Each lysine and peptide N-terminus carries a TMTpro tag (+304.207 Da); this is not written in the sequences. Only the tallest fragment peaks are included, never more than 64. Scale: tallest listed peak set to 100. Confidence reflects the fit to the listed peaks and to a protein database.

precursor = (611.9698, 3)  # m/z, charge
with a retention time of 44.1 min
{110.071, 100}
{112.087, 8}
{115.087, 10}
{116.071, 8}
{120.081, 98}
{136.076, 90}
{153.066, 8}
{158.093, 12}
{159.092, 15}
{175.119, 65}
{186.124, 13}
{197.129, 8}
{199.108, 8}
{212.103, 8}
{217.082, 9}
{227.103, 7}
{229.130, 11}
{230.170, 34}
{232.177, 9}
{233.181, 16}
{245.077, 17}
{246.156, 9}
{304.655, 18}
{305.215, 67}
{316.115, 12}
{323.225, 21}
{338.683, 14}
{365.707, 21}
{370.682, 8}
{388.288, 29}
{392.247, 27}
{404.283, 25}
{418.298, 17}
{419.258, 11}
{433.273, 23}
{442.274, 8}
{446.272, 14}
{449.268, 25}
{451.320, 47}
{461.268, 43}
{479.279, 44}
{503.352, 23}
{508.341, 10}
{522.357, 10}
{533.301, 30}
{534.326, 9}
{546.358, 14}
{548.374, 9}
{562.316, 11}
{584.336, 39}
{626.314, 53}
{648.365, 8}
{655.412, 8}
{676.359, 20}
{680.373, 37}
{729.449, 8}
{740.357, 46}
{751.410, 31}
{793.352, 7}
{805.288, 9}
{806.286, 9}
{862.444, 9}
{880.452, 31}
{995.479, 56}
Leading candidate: SSM[+15.9949]NVDEAFSSLAR 99%
Precursor mass error: -1.3 ppm
Backbone bonds with an ion: 12 of 13
Protein match: Ras-related protein Rab-13 (RAB13, P51153)
Species: Homo sapiens
Annotated peaks: 175.12 [y1]; 246.16 [y2]; 446.27 [y4]; 533.30 [y5]; 680.37 [y6]; 751.41 [y7]; 880.45 [y8]; 995.48 [y9]; 392.25 [b1]; 479.28 [b2]; 626.31 [b3]; 740.36 [b4]; 158.09 [y1-NH3]; 229.13 [y2-NH3]; 862.44 [y8-H2O]; 461.27 [b2-H2O]; 562.32 [b3-CH4SO]; 676.36 [b4-CH4SO]; 217.08 [internal DE-CO]; 245.08 [internal DE]; 316.12 [internal DEA]; 112.09 [immonium R-NH3]; 120.08 [immonium F]; 305.22 [cleaved tag]

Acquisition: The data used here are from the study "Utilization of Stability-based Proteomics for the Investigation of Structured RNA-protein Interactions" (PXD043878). The sample derives from Homo sapiens. Conditions of this sample: strain: LNCaP; material: nuclear lysate. Proteins were proteolysed with trypsin. Peptides were fragmented with HCD and the spectra were recorded on Orbitrap Exploris 480.